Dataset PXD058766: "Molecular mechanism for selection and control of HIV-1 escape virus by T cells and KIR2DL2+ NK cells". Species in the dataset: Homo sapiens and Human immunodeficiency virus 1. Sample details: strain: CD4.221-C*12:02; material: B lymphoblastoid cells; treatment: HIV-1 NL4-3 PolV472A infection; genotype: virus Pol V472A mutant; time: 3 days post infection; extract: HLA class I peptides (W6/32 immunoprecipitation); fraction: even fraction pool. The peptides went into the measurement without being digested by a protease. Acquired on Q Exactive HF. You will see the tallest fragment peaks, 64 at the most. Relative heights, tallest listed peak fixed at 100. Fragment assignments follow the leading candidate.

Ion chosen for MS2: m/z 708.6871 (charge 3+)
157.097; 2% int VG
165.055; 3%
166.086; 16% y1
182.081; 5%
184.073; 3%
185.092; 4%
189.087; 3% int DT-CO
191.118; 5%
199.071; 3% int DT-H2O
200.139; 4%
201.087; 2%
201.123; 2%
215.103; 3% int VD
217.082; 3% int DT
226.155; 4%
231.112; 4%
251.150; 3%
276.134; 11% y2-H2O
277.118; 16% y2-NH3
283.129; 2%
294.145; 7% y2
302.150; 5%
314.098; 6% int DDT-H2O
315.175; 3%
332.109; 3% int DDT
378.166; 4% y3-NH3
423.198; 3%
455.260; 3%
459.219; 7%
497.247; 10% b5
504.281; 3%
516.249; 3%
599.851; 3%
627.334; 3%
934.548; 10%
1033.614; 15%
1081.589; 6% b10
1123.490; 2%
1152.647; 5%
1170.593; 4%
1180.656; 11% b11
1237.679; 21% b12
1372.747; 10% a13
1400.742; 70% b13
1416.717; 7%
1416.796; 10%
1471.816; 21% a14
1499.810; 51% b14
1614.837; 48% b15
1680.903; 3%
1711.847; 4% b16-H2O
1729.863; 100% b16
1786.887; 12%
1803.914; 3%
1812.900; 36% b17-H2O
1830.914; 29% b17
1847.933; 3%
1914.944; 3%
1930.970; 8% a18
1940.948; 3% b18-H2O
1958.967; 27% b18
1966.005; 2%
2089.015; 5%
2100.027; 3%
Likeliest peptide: PGRGEPRFIAVGYVDDTQF (98%)
PTMs: none | Elemental formula: C96H142N26O29 | Theoretical neutral mass: 2123.0436 Da | Precursor mass error: -1.9 ppm | Bond coverage: 10 of 18 | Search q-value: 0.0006 | From protein: HLA class I histocompatibility antigen, A alpha chain (HLA-A, P04439) | Residues: 39-57 | Organism: Homo sapiens | Stretches of unproven order: P1-E5, P6-A10